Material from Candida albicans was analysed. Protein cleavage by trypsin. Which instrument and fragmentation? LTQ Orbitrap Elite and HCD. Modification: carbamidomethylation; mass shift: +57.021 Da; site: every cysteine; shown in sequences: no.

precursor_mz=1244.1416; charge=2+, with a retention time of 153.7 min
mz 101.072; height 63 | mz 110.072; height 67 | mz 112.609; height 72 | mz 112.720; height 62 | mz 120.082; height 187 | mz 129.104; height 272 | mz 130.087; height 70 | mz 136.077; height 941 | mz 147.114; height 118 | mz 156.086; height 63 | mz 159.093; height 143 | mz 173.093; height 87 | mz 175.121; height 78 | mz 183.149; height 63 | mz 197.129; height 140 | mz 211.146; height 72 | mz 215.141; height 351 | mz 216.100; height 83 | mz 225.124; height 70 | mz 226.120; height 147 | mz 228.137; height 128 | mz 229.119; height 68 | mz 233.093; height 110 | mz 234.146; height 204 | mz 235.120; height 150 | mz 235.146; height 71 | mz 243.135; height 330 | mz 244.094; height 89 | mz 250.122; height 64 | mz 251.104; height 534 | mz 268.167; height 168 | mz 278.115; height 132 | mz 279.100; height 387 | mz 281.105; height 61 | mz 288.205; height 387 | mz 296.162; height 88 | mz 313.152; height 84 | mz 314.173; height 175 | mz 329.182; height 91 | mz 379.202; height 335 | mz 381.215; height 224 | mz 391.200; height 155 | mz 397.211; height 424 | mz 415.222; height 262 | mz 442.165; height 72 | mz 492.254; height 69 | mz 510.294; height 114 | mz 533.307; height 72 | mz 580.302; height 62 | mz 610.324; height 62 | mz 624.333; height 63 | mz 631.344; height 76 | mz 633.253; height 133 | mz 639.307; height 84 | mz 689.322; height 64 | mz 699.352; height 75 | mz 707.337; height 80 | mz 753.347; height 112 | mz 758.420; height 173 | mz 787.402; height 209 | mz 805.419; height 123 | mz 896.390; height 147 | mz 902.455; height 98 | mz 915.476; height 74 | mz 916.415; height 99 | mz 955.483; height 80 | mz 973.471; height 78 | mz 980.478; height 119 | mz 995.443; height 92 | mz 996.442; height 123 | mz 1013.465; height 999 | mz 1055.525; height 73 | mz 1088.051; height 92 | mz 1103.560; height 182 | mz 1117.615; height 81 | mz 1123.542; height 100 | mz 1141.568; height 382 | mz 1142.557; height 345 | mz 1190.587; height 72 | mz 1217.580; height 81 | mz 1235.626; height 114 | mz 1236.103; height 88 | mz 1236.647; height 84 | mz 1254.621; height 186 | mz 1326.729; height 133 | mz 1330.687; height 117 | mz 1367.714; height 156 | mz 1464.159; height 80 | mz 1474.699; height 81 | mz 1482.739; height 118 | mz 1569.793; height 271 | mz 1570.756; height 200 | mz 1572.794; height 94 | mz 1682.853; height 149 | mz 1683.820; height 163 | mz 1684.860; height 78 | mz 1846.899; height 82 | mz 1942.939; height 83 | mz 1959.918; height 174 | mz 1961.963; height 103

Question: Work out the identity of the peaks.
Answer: F immonium (120.082), y1-H2O (129.104), y1-NH3 (130.087), Y immonium (136.077), y1 (147.114), int. AT (173.093), a2 (215.141), int. NE-CO (216.100), b2-H2O (225.124), int. IN (228.137), int. DL (229.119), y2 (234.146), b2 (243.135), int. NE (244.094), int. NY-CO (250.122), int. NY (278.115), b3-H2O (296.162), b3 (314.173), int. TIN (329.182), y3 (381.215), int. INY (391.200), b4-H2O (397.211), b4 (415.222), y4-H2O (492.254), b5-H2O (510.294), b6-H2O (624.333), int. PYNEE (633.253), y5 (639.307), y6 (753.347), b7-H2O (787.402), b7 (805.419), y7 (916.415), y16++ (980.478), y8-H2O (995.443), y8-NH3 (996.442), y8 (1013.465), y9-H2O (1123.542), y9 (1141.568), prec-NH3++ (1235.626), y10-H2O (1236.647), y10 (1254.621), y11 (1367.714), y12 (1482.739), y13 (1569.793), y14 (1682.853), y16-NH3 (1942.939)

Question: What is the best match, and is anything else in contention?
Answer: ELATINYLSDLIKPYNEEFSK
How sure: 99%

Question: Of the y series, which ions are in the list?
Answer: y1, y2, y3, y5, y6, y7, y8, y9, y10, y11, y12, y13, y14 and y16.